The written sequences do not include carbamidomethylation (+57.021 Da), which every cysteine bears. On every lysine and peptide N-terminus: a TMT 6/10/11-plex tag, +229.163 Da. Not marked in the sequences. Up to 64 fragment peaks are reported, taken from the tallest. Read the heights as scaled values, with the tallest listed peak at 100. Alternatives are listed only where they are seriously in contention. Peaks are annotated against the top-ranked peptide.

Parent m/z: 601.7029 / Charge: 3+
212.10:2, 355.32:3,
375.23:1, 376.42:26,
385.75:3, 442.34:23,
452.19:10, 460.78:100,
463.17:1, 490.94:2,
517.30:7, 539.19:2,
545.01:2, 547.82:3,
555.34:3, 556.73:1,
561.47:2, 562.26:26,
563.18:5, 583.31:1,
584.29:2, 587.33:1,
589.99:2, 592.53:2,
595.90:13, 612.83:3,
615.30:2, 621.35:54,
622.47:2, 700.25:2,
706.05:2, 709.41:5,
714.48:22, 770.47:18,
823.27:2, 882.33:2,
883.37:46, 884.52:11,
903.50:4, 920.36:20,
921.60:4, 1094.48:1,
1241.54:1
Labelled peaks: y1 (376.42), y2 (562.26), y3 (709.41), y3++ (355.32), y5 (920.36), y5++ (460.78), y6++ (517.30), b3 (555.34), b5 (770.47), b5++ (385.75), b6 (883.37), b7++ (490.94), b8++ (547.82), b9++ (621.35), b10++ (714.48), y5-NH3 (903.50), b2 or b6++ (442.34), y5-NH3++ or y5-H2O++ (452.19), precursor-H2O+++ (595.90), y2 M+1 (563.18), b6 M+1 (884.52)
Possible identities: {"LVLSQLPNFWK": "99%"}
Mods: only the fixed ones; Monoisotopic mass: 1802.0860 Da; Mass error: +0.5 ppm; Protein's organism: Mus musculus; Order taken from the database: L1-L3, S4-Q5

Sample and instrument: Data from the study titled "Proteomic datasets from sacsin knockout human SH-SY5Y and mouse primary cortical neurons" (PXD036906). Organism of origin: Mus musculus. Digestion protease: trypsin. The data were collected using CID fragmentation. Fragment masses are of low resolution, good to about 0.5 m/z.